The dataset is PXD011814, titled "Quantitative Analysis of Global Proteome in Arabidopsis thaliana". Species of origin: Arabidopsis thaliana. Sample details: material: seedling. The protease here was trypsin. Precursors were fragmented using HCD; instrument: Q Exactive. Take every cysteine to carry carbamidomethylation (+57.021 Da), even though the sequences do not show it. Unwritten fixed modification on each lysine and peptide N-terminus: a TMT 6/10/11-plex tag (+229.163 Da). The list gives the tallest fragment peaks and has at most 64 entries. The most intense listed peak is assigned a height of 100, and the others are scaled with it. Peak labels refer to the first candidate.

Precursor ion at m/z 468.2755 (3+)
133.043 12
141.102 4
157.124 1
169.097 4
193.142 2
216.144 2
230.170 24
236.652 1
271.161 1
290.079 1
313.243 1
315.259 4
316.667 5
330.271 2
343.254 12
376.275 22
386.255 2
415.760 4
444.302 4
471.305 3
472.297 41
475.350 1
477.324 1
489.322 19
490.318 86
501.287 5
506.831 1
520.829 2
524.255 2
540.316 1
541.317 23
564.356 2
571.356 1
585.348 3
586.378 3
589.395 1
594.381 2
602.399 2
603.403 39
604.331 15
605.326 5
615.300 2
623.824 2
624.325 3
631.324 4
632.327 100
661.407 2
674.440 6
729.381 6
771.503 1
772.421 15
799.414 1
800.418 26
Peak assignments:
ion	m/z
b3	632.327
y2	490.318
b2	472.297
y3	603.403
b5	800.418
tag ion	230.170
y1	376.275
a3	604.331
a5	772.421
imm(C(cam))	133.043
b1	343.254
b4	729.381
y4	674.440
a2	444.302
a1	315.259
int. PA-CO	141.102
int. PA	169.097
y3-NH3	586.378
int. EC	290.079
Top candidate: LECPAINK
Confidence in the match: confident
Mods: only the fixed ones; Formula: C56[13C]8H109N13[15N]2O17S; Theoretical neutral mass: 1401.8056 Da; Explained intensity: 80%; Cleavages seen: 7 of 7; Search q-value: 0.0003; Order not shown by the fragments: none